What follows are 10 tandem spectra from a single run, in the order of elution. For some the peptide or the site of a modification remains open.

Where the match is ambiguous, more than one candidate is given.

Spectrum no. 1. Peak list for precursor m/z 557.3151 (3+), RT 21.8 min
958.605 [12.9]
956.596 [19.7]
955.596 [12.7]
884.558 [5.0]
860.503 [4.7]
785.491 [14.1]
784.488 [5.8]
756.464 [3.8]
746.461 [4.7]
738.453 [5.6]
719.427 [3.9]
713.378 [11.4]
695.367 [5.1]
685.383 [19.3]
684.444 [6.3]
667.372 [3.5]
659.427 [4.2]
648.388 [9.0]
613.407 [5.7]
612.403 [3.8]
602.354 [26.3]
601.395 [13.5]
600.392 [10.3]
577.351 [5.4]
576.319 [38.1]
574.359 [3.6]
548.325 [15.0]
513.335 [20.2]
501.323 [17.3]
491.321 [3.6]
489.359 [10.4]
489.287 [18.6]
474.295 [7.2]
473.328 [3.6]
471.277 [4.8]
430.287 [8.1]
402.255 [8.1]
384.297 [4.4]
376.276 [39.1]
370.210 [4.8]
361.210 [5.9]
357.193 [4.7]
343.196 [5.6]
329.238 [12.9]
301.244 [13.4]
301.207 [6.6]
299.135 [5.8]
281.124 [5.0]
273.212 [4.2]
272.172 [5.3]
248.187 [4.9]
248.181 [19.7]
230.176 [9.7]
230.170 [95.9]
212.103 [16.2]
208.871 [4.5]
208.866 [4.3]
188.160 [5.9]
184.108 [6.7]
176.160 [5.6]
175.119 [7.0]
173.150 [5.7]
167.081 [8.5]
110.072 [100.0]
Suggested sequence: (tmt)-ATSSHPNSTS(-h2o)LK(tmt)
Certainty: 0.60
Lower-ranked matches: (tmt)-ATSSHPNST(-h2o)SLK(tmt) (prob. 0.20); (tmt)-ATSSHPNS(-h2o)TSLK(tmt) (prob. 0.10)
Positional isomers that this scan does not fully resolve.
Annotation (first sequence): 110.07 = imm H; 230.17 = whole tag; 376.28 = y1; 576.32 = b4; 685.38 = a5; 489.29 = b3; 548.33 = a4; 713.38 = b5; 489.36 = y2; 402.26 = b2; 301.21 = b1; 299.14 = int(PNS); 695.37 = b5-H2O; 281.12 = int(PNS-H2O); 471.28 = b3-H2O; 357.19 = b5++; 860.50 = y6; 746.46 = y5; 273.21 = a1; 659.43 = y4

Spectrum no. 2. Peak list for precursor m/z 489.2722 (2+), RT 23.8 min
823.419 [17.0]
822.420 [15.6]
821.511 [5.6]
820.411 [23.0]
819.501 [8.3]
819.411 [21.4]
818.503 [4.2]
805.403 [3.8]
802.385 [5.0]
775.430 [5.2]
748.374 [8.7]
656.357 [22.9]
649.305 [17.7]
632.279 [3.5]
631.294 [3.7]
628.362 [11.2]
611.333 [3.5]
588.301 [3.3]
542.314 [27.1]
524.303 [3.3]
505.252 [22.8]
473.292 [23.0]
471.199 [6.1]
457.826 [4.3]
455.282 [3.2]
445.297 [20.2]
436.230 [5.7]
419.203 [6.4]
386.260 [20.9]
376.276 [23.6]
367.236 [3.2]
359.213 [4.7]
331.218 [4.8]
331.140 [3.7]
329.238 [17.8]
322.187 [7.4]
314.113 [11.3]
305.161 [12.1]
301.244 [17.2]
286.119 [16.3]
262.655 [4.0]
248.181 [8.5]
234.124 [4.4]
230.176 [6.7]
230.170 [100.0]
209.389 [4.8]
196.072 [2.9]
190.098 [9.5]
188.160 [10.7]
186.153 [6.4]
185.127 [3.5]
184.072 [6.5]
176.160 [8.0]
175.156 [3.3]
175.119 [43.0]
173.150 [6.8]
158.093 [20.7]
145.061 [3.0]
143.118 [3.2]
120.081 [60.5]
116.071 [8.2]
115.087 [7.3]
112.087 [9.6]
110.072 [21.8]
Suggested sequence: (tmt)-VGSS(-h2o)NFR
Certainty: 0.90
Calculated monoisotopic mass: 976.5293 Da
Precursor mass error: +0.5 ppm
Share of listed intensity explained: 61%
Bond coverage: 6 of 6
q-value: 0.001
Annotation: 230.17 = whole tag; 120.08 = imm F; 175.12 = y1; 542.31 = b4; 473.29 = b3; 656.36 = b5; 505.25 = y4; 386.26 = b2; 158.09 = y1-NH3; 445.30 = a3; 329.24 = b1; 649.31 = y6; 301.24 = a1; 305.16 = y2-NH3; 628.36 = a5; 112.09 = imm R-NH3; 322.19 = y2; 184.07 = int(S(-h2o)N); 419.20 = y3-NH3; 436.23 = y3; 331.14 = int(S(-h2o)NF); 631.29 = y6-H2O; 632.28 = y6-NH3; 524.30 = b4-H2O; 455.28 = b3-H2O; 145.06 = int(GS)

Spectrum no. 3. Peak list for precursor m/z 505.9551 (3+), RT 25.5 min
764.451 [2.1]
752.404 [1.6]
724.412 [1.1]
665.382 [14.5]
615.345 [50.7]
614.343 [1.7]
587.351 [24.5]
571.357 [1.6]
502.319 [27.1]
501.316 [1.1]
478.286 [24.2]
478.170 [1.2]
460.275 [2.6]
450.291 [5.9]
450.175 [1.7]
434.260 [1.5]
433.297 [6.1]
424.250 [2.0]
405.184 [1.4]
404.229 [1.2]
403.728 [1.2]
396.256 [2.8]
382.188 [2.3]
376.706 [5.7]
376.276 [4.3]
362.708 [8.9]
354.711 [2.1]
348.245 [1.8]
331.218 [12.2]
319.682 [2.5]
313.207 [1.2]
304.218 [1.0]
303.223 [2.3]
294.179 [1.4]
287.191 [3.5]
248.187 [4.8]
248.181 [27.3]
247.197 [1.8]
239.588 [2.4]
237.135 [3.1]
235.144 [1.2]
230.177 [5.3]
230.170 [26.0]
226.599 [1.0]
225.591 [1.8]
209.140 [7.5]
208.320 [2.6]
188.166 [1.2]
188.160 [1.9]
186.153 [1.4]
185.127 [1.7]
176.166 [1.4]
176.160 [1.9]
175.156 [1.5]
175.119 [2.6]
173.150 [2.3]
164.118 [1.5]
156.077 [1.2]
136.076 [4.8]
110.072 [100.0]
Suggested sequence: (tmt)-TFHHVYS(-h2o)GK(tmt)
Certainty: 0.90
Calculated monoisotopic mass: 1514.8400 Da
Precursor mass error: +2.3 ppm
Share of listed intensity explained: 75%
Bond coverage: 8 of 8
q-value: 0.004
Annotation: 110.07 = imm H; 615.35 = b3; 502.32 = y3; 230.17 = whole tag; 587.35 = a3; 478.29 = b2; 665.38 = y4; 331.22 = b1; 209.14 = int(HV-CO); 433.30 = y2; 450.29 = a2; 376.71 = b4++; 136.08 = imm Y; 376.28 = y1; 237.14 = int(HV); 460.28 = b2-H2O; 303.22 = a1; 764.45 = y5; 752.40 = b4; 724.41 = a4

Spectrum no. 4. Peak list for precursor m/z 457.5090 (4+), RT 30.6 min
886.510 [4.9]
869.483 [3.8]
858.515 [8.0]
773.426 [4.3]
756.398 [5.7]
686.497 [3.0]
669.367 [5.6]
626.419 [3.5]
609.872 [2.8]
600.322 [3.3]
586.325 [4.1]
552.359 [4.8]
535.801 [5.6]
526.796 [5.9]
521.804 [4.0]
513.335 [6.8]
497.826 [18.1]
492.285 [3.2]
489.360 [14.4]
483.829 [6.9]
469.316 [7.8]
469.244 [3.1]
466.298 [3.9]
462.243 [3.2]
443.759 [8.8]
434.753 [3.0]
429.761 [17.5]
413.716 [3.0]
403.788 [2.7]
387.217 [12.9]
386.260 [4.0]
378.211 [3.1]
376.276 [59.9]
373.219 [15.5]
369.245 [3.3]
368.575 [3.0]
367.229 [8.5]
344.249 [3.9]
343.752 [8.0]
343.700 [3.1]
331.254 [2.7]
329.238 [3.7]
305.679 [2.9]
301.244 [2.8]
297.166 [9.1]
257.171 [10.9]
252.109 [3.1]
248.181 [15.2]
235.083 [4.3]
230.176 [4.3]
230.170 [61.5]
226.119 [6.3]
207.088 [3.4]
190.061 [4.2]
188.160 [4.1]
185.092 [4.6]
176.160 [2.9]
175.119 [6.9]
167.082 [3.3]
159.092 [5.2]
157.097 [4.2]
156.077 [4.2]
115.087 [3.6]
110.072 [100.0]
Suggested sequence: (tmt)-RWNSLPSENHK(tmt) picked at isotope +1
Certainty: 0.99
Calculated monoisotopic mass: 1825.0001 Da
Share of listed intensity explained: 61%
Bond coverage: 8 of 10
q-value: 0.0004
Annotation: 110.07 = imm H; 230.17 = whole tag; 376.28 = y1; 387.22 = b4++; 257.17 = y2++; 443.76 = b5++; 858.52 = a5; 513.34 = y2; 526.80 = b7-H2O++; 756.40 = b4-NH3; 669.37 = b3-NH3; 535.80 = b7++; 159.09 = imm W; 886.51 = b5; 185.09 = int(PS); 773.43 = b4; 157.10 = int(PS-CO); 869.48 = b5-NH3; 600.32 = b8++; 167.08 = int(PS-H2O); 492.29 = b6++; 462.24 = y6-NH3++; 343.70 = b3++; 252.11 = int(NH); 378.21 = b4-H2O++; 434.75 = b5-H2O++; 413.72 = y5-NH3++; 305.68 = y3-NH3++

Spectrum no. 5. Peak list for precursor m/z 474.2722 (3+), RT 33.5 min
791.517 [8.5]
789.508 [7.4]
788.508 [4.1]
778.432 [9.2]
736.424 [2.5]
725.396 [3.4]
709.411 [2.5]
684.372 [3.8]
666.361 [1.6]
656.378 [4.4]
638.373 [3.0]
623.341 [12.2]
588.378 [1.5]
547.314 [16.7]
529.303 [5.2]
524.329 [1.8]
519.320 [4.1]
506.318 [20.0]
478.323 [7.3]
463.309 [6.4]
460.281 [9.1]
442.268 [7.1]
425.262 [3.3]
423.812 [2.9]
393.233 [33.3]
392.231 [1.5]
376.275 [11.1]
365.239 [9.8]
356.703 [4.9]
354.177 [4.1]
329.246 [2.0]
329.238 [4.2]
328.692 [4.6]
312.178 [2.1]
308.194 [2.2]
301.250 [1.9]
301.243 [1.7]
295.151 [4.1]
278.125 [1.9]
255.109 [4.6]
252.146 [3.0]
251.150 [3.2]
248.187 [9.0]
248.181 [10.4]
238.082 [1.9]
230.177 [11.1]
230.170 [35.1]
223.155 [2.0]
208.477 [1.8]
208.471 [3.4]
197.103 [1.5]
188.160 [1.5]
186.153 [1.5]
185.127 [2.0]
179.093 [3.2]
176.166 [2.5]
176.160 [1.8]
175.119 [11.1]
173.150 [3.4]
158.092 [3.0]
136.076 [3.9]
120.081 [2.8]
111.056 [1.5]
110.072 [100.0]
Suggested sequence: (tmt)-YIHS(-h2o)ANVLHR
Certainty: 0.90
Calculated monoisotopic mass: 1419.7938 Da
Precursor mass error: +0.7 ppm
Share of listed intensity explained: 58%
Bond coverage: 9 of 9
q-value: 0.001
Annotation: 110.07 = imm H; 230.17 = whole tag; 393.23 = b1; 506.32 = b2; 175.12 = y1; 365.24 = a1; 778.43 = y7; 478.32 = a2; 356.70 = b4++; 255.11 = int(S(-h2o)AN); 354.18 = int(S(-h2o)ANV); 295.15 = y2-NH3; 136.08 = imm Y; 425.26 = y3; 251.15 = int(IH); 158.09 = y1-NH3; 638.37 = y5; 709.41 = y6; 312.18 = y2; 223.16 = int(IH-CO); 278.13 = int(HS(-h2o)A); 524.33 = y4

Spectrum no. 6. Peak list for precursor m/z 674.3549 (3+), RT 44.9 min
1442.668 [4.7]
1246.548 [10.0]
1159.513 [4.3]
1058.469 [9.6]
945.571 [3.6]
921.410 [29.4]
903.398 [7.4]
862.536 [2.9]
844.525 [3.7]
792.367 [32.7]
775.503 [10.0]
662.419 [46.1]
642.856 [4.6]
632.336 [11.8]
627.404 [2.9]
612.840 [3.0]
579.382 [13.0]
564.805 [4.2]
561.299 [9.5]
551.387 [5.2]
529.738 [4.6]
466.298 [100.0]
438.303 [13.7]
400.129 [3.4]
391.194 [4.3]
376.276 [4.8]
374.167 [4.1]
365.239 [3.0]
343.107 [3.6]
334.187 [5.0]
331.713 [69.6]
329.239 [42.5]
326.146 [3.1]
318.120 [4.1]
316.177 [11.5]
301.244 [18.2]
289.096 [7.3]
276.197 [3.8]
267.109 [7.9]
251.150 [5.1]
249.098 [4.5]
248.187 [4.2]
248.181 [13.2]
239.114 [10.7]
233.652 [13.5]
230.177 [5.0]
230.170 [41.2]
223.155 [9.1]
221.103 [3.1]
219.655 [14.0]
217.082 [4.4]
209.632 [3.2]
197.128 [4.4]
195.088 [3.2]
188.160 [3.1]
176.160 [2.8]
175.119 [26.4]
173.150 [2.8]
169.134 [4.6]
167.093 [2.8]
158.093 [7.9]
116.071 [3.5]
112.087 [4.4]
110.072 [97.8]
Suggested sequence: (tmt)-VHIT(-h2o)LSTHEC(cam)AGLSER
Certainty: 0.90
Calculated monoisotopic mass: 2020.0363 Da
Precursor mass error: +3.2 ppm
Share of listed intensity explained: 89%
Bond coverage: 13 of 15
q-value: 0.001
Annotation: 466.30 = b2; 110.07 = imm H; 331.71 = b4++; 662.42 = b4; 329.24 = b1; 230.17 = whole tag; 792.37 = y7; 921.41 = y8; 175.12 = y1; 301.24 = a1; 438.30 = a2; 233.65 = b2++; 579.38 = b3; 632.34 = y6; 316.18 = int(HIT(-h2o)-H2O); 239.11 = int(TH); 1246.55 = y11; 775.50 = b5; 1058.47 = y9; 561.30 = y5; 223.16 = int(HI-CO); 158.09 = y1-NH3; 267.11 = int(HE); 903.40 = y8-H2O; 289.10 = int(C(cam)AG); 551.39 = a3; 251.15 = int(HI); 334.19 = int(HIT(-h2o)); 1442.67 = y13; 529.74 = y9++; 169.13 = int(IT(-h2o)-CO); 249.10 = int(HE-H2O); 217.08 = int(SE); 112.09 = imm R-NH3; 197.13 = int(IT(-h2o)); 391.19 = y3; 1159.51 = y10; 374.17 = y3-NH3; 844.53 = b6-H2O; 945.57 = b7-H2O; 221.10 = int(TH-H2O); 326.15 = int(STH); 862.54 = b6

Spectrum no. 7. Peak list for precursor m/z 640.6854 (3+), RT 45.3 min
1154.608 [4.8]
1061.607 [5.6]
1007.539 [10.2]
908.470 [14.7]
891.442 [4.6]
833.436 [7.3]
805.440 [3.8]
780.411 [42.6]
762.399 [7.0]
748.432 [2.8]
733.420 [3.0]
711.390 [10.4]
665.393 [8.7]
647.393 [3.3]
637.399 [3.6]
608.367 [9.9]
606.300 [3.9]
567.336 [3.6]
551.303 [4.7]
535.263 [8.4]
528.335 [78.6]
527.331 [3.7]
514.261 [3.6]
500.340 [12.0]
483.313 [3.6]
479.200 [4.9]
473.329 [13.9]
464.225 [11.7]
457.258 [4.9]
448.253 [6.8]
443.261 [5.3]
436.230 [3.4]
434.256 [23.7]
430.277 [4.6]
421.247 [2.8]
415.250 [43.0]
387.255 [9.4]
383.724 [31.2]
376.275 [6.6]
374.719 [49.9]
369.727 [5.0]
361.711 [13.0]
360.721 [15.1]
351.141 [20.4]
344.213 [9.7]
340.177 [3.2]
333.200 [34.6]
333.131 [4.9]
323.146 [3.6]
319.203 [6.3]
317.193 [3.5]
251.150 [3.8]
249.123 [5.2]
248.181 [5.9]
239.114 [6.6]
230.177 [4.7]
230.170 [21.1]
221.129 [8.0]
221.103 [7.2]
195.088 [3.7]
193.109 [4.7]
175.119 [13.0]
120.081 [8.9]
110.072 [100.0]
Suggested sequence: (tmt)-NAIHTFVQS(-h2o)GSHLAAR
Certainty: 0.85
Calculated monoisotopic mass: 1919.0329 Da
Precursor mass error: +0.8 ppm
Share of listed intensity explained: 75%
Bond coverage: 13 of 15
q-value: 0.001
Annotation: 110.07 = imm H; 528.34 = b3; 374.72 = b5-H2O++; 415.25 = b2; 780.41 = y8; 333.20 = b4++; 383.72 = b5++; 230.17 = whole tag; 351.14 = int(S(-h2o)GSH); 908.47 = y9; 175.12 = y1; 500.34 = a3; 711.39 = y7; 1007.54 = y10; 344.21 = b1; 387.26 = a2; 120.08 = imm F; 665.39 = b4; 221.13 = int(TF-CO); 221.10 = int(HT-H2O); 762.40 = y8-H2O; 448.25 = b6-H2O++; 239.11 = int(HT); 249.12 = int(TF); 457.26 = b6++; 1154.61 = y11; 891.44 = y9-NH3; 430.28 = y4; 251.15 = int(IH); 567.34 = y5; 637.40 = a4; 317.19 = y3; 748.43 = b5-H2O

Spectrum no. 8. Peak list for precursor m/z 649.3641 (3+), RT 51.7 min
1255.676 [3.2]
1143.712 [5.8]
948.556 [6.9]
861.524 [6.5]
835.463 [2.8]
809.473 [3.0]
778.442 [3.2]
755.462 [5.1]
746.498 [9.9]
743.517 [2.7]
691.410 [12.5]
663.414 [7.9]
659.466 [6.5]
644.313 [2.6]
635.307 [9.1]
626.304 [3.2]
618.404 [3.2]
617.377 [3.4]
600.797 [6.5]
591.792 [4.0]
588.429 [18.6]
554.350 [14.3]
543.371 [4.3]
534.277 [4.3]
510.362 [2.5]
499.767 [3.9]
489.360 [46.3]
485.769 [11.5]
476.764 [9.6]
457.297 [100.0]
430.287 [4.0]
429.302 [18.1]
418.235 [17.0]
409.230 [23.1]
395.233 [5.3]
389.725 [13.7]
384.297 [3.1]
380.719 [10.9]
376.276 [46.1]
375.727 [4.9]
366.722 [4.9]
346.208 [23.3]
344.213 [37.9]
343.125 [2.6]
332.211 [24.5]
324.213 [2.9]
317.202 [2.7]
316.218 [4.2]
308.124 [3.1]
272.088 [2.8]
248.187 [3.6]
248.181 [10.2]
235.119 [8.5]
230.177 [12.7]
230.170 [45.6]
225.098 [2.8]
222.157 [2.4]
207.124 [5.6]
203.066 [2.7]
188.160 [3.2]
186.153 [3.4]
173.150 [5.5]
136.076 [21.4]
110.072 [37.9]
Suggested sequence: (tmt)-NLPHSGYSDSAVLK(tmt)
Certainty: 0.99
Calculated monoisotopic mass: 1945.0675 Da
Precursor mass error: +1.5 ppm
Share of listed intensity explained: 79%
Bond coverage: 13 of 13
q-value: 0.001
Annotation: 457.30 = b2; 489.36 = y2; 376.28 = y1; 230.17 = whole tag; 110.07 = imm H; 344.21 = b1; 346.21 = b4++; 409.23 = b6-H2O++; 136.08 = imm Y; 588.43 = y3; 429.30 = a2; 418.24 = b6++; 554.35 = b3; 389.73 = b5++; 691.41 = b4; 380.72 = b5-H2O++; 746.50 = y5; 635.31 = b10-H2O++; 235.12 = int(PH); 663.41 = a4; 948.56 = y7; 659.47 = y4; 861.52 = y6; 600.80 = b9++; 207.12 = int(PH-CO); 534.28 = b8-H2O++; 316.22 = a1; 591.79 = b9-H2O++; 499.77 = b7++; 778.44 = b5; 1255.68 = y10; 308.12 = int(SGY); 225.10 = int(HS); 835.46 = b6; 203.07 = int(SD); 644.31 = b10++

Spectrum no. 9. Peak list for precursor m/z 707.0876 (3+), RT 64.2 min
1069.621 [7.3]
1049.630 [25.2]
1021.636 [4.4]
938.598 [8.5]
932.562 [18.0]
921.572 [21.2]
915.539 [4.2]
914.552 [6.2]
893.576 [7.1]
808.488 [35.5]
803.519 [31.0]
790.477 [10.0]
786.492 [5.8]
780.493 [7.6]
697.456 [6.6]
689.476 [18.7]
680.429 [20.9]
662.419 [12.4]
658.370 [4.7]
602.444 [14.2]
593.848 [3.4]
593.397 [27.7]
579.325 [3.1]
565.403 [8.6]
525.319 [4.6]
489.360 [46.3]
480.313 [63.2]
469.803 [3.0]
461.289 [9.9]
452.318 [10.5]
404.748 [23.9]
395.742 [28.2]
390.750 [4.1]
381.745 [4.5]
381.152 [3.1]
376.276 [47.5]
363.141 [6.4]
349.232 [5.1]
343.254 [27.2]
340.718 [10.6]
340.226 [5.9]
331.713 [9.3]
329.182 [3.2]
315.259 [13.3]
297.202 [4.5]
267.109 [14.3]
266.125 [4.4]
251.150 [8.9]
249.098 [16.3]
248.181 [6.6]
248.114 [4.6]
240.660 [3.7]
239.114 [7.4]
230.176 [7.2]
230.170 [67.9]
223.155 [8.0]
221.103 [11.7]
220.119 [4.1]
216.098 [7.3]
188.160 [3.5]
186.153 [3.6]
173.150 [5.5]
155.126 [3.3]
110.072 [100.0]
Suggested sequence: (tmt)-LHISQLQHENSILK(tmt) picked at isotope +1
Certainty: 0.99
Calculated monoisotopic mass: 2117.2363 Da
Share of listed intensity explained: 90%
Bond coverage: 13 of 13
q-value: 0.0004
Annotation: 110.07 = imm H; 230.17 = whole tag; 480.31 = b2; 376.28 = y1; 489.36 = y2; 808.49 = b5; 803.52 = y5; 395.74 = b5-H2O++; 593.40 = b3; 343.25 = b1; 1049.63 = b7; 404.75 = b5++; 921.57 = b6; 680.43 = b4; 689.48 = y4; 932.56 = y6; 249.10 = int(HE-H2O); 267.11 = int(HE); 602.44 = y3; 315.26 = a1; 662.42 = b4-H2O; 340.72 = b4++; 452.32 = a2; 790.48 = b5-H2O; 461.29 = b6++; 331.71 = b4-H2O++; 251.15 = int(HI); 565.40 = a3; 223.16 = int(HI-CO); 780.49 = a5; 239.11 = int(HE-CO); 216.10 = int(SQ); 1069.62 = y7; 893.58 = a6; 363.14 = int(HEN-H2O); 914.55 = y6-H2O; 786.49 = y5-NH3; 658.37 = b9++; 525.32 = b7++; 297.20 = b3++; 266.13 = int(QH); 1021.64 = a7; 915.54 = y6-NH3; 240.66 = b2++; 593.85 = b8++; 329.18 = int(ISQ); 381.15 = int(HEN)

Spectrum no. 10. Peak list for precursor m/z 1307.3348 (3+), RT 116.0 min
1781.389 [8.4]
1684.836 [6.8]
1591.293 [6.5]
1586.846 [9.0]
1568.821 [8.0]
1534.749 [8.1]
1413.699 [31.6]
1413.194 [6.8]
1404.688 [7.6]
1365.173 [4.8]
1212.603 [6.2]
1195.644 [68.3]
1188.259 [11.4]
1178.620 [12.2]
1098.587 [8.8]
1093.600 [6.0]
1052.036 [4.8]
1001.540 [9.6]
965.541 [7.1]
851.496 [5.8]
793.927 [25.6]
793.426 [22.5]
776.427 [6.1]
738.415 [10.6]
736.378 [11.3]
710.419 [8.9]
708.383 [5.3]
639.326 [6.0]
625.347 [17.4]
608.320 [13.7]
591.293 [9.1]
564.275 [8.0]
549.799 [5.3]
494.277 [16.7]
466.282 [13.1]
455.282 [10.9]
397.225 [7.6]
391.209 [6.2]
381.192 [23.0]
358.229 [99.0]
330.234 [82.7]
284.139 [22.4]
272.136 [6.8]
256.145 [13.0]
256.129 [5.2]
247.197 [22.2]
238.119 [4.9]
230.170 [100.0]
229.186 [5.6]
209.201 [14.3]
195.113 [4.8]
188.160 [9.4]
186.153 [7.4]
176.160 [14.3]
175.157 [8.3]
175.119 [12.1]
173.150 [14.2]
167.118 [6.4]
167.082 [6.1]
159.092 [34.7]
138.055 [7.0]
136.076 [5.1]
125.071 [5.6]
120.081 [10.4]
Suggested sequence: (tmt)-QPPWLNQPTGFYASSSVQDFSRPPPQLVSTSNR picked at isotope +2
Certainty: 0.85
Calculated monoisotopic mass: 3916.9699 Da
Share of listed intensity explained: 77%
Bond coverage: 13 of 32
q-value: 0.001
Annotation: 230.17 = whole tag; 358.23 = b1; 330.23 = a1; 1195.64 = y11; 159.09 = imm W; 1413.70 = y26++ isotope; 793.93 = y14++ isotope; 381.19 = int(PPW); 793.43 = y14++; 284.14 = int(PW); 494.28 = int(PPWL); 608.32 = int(PPWLN); 256.15 = int(PW-CO); 1178.62 = y11-NH3; 175.12 = y1; 736.38 = int(PPWLNQ); 455.28 = b2; 738.42 = b4; 120.08 = imm F; 1001.54 = y9; 710.42 = a4; 1098.59 = y10; 1568.82 = y14-NH3; 564.28 = y5; 397.23 = int(PWL); 1404.69 = y26-NH3++; 965.54 = b6; 272.14 = y2-NH3; 1413.19 = y26++; 167.12 = int(PP-CO); 391.21 = int(FSR); 776.43 = y7; 639.33 = int(PWLNQ); 1093.60 = b7; 851.50 = b5; 549.80 = y10++; 256.13 = int(PTG); 136.08 = imm Y; 238.12 = int(PTG-H2O); 195.11 = int(PP)

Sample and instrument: Taxonomy: Homo sapiens. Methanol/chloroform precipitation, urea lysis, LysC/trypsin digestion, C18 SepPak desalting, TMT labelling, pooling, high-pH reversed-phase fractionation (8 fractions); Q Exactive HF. Conditions of this sample: run type: fraction series; material: cells; fraction: 8. Cleaved with trypsin. Spectra were acquired by HCD fragmentation; the instrument was Q Exactive HF.